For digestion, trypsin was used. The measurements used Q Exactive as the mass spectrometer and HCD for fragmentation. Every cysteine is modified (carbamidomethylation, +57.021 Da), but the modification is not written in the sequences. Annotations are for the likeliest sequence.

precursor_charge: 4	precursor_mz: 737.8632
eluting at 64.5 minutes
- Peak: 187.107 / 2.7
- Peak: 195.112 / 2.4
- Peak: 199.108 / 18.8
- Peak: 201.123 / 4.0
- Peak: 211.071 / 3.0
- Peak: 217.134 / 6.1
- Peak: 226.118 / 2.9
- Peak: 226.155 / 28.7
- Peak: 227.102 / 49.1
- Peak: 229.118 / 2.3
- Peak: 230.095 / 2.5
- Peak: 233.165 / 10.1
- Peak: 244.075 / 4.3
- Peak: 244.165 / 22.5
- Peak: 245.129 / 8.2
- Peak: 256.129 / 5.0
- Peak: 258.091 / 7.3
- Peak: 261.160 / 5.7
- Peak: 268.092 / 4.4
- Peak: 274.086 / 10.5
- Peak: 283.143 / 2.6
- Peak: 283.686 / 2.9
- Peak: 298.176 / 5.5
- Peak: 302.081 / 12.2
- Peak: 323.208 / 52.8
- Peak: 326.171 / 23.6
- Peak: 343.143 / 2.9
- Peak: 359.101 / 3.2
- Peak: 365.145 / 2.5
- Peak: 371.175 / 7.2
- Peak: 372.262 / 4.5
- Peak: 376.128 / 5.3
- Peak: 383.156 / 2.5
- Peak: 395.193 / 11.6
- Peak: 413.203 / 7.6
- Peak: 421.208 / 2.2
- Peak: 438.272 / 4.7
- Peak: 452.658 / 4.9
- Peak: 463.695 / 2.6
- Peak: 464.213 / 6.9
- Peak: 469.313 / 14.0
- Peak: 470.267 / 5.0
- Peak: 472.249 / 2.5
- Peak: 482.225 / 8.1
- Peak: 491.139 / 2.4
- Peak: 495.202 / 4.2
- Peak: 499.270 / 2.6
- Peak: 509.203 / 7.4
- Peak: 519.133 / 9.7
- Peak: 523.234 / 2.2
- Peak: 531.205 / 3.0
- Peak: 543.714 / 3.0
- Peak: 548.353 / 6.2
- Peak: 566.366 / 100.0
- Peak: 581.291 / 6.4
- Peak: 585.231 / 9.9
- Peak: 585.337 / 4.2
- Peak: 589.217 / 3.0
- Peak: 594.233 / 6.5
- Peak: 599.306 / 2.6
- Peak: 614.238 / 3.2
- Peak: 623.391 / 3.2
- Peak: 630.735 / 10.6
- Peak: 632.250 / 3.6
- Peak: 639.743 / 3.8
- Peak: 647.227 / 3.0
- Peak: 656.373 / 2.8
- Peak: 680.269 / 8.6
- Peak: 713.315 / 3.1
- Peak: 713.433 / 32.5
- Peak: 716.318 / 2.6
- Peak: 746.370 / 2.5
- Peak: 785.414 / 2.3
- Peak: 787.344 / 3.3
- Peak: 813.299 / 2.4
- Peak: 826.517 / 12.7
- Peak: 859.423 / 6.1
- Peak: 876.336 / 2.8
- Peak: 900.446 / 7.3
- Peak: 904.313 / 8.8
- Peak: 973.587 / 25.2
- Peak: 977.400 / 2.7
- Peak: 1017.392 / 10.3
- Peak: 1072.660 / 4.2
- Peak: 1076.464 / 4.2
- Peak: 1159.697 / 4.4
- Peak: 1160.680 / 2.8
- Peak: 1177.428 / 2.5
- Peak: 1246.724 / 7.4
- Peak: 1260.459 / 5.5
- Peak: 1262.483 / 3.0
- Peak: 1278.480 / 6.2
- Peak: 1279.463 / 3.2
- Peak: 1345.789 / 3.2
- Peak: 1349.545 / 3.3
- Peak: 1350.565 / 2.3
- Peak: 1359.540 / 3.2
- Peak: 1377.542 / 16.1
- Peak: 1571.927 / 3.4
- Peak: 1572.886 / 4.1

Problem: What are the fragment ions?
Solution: 187.107 (internal VS), 195.112 (internal PP), 199.108 (internal PE-CO), 201.123 (internal TV), 217.134 (internal FP-CO), 226.155 (y2-H2O), 227.102 (internal PE), 229.118 (internal EV), 230.095 (internal PC-CO), 233.165 (internal FI-CO), 244.165 (y2), 245.129 (internal FP), 258.091 (internal PC), 261.160 (internal FI), 274.086 (a2), 283.686 (y5++), 298.176 (internal TVP), 302.081 (b2), 323.208 (internal PPK), 326.171 (internal VPE), 359.101 (b3), 371.175 (internal PCI), 372.262 (y3), 413.203 (internal PEVS), 421.208 (internal SSVF), 452.658 (b7++), 469.313 (y4), 491.139 (a4), 499.270 (internal KPCI), 509.203 (b8++), 519.133 (b4), 531.205 (internal PCIC), 566.366 (y5), 589.217 (b9++), 599.306 (internal PEVSSV), 630.735 (b10-H2O++), 632.250 (internal PCICT), 639.743 (b10++), 647.227 (b5), 680.269 (b11-H2O++), 713.433 (y6), 826.517 (y7), 904.313 (b7), 973.587 (y8), 1017.392 (b8), 1072.660 (y9), 1159.697 (y10), 1177.428 (b9), 1246.724 (y11), 1260.459 (b10-H2O), 1278.480 (b10), 1345.789 (y12), 1349.545 (a11), 1359.540 (b11-H2O), 1377.542 (b11)

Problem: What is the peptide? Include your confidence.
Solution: [Delta:H(2)C(2)]-DCGCKPCICTVPEVSSVFIFPPKPK, probability 85%

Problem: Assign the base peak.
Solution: m/z 566.366 is due to y5, that is, the last 5 residues (PPKPK), charge 1+.

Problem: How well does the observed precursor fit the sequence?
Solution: Error in ppm: +4.5 (calculated m/z 737.8599).

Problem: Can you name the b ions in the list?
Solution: b2, b3, b4, b5, b7, b8, b9, b10 and b11.